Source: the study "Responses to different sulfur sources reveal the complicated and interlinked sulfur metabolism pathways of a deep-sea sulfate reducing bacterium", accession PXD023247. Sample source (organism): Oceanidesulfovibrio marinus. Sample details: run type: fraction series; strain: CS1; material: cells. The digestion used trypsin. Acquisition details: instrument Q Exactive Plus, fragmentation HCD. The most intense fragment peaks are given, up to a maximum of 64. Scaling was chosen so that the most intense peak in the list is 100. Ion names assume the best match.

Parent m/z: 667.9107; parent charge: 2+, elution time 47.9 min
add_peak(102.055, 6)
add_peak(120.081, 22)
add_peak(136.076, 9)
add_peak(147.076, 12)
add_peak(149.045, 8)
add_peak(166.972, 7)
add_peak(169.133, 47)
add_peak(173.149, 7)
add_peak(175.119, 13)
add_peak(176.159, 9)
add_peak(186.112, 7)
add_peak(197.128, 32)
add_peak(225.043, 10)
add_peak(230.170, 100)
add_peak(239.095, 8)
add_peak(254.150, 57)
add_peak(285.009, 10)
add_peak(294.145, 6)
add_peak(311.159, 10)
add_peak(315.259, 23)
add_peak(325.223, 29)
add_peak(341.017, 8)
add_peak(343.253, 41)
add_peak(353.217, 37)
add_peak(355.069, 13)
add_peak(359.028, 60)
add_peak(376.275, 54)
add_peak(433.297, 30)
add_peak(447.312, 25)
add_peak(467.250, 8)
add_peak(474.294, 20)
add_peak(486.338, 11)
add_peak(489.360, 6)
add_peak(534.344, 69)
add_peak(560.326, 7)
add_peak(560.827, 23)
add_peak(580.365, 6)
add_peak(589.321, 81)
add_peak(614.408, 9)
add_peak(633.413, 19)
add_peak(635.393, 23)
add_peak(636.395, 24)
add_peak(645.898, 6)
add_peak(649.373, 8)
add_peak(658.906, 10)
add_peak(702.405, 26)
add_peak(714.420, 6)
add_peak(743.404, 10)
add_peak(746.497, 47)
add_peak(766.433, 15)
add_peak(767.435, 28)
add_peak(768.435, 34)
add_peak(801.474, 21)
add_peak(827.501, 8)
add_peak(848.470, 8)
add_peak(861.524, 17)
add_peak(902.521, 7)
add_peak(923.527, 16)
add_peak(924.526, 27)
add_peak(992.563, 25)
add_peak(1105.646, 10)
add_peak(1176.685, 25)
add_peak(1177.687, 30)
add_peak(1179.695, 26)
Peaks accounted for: 376.275 is y1 +K[+229.1629], 433.297 is y2 +G, 534.344 is y3 +T, 633.413 is y4 +V, 746.497 is y5 +L, 861.524 is y6 +D, 992.563 is y7 +M, 343.253 is b1 +[+229.1629]-L, 474.294 is b2 +M, 589.321 is b3 +D, 702.405 is b4 +L, 801.474 is b5 +V, 902.521 is b6 +T, 315.259 is a1, 658.906 is precursor-H2O(2+), 230.170 is cleaved tag
Call: [+229.1629]-LMDLVTGK[+229.1629] (confidence 99%)
Calculated mass: 1333.8045 Da
Precursor mass error: +1.8 ppm
Bond coverage: 7 of 7
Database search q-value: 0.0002
Observed mass: 1333.807 Da
Stretches of unproven order: none